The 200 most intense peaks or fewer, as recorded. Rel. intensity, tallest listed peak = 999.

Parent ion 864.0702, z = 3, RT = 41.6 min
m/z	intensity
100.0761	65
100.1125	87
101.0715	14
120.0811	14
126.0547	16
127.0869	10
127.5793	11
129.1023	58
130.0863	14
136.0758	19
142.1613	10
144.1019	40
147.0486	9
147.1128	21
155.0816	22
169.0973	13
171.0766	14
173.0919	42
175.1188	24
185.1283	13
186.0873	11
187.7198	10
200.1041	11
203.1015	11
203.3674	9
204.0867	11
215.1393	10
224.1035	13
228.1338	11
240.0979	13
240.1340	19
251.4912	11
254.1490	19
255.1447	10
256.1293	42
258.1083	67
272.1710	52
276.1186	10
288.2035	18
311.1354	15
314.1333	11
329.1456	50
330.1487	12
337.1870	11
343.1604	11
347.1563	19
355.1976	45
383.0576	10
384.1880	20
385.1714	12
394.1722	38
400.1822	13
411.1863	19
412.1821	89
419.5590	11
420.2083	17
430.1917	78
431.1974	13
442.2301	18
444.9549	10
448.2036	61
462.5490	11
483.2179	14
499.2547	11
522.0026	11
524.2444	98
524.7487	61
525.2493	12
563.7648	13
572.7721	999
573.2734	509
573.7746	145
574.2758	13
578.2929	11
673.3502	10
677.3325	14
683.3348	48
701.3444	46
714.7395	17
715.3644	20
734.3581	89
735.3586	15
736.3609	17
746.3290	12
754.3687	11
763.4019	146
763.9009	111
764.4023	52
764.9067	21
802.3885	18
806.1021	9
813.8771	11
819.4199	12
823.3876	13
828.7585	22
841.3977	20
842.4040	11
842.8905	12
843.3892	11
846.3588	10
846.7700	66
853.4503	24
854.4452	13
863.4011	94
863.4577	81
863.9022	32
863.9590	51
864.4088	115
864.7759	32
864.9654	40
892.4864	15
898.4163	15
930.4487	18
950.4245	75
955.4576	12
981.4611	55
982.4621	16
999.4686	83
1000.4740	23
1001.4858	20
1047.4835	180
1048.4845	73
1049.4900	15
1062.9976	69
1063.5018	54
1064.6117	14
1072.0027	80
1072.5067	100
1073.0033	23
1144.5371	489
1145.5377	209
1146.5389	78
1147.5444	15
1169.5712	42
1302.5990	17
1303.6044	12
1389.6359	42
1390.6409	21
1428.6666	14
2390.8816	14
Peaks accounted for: Imm-F (120.0811), internal PG-CO (127.0869), internal PG (155.0816), internal TA (173.0919), y1 (175.1188), internal PGV (254.1490), y2-NH3 (255.1447), internal TPG (256.1293), b3-H2O (258.1083), y2 (272.1710), b3 (276.1186), internal PSE (314.1333), b4-H2O (329.1456), b4-H2O+i (330.1487), internal TSGP (343.1604), b4 (347.1563), internal TPGV (355.1976), internal PSASG (400.1822), internal PPSE (411.1863), a5 (420.2083), b5-H2O (430.1917), b5-H2O+i (431.1974), internal PGVTS (442.2301), b5 (448.2036), y11^2 (524.2444), y11^2+i (524.7487), y11^2+2i (525.2493), y12-H2O^2 (563.7648), y12^2 (572.7721), y12^2+i (573.2734), y12^2+2i (573.7746), y12^2+3i (574.2758), a8 (673.3502), y7 (677.3325), b8-H2O (683.3348), b8 (701.3444), y8 (734.3581), y8+i (735.3586), b9 (802.3885), y18-H2O^2 (813.8771), y10 (950.4245), y11 (1047.4835), y11+i (1048.4845), y11+2i (1049.4900), y24-H2O^2 (1062.9976), y24-H2O^2+i (1063.5018), y24^2 (1072.0027), y24^2+i (1072.5067), y24^2+2i (1073.0033), y12 (1144.5371), y12+i (1145.5377), y12+2i (1146.5389), y12+3i (1147.5444), y14 (1302.5990), y14+i (1303.6044), y15 (1389.6359), y15+i (1390.6409), b17-H2O (1428.6666)
Peptide candidates: {"SSTATPGVTSGPSASGTPPSEGGGGSFPR": "99%"}
Modified residues: none
Chemical formula: C107H168N32O43
Mass error: -2.1 ppm
Intensity explained: 66%
Cleavages seen: 14 of 28
Organism: Homo sapiens

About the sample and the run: In terms of species, the sample is from Homo sapiens. enzyme=trypsin. Note that fragmentation was by HCD.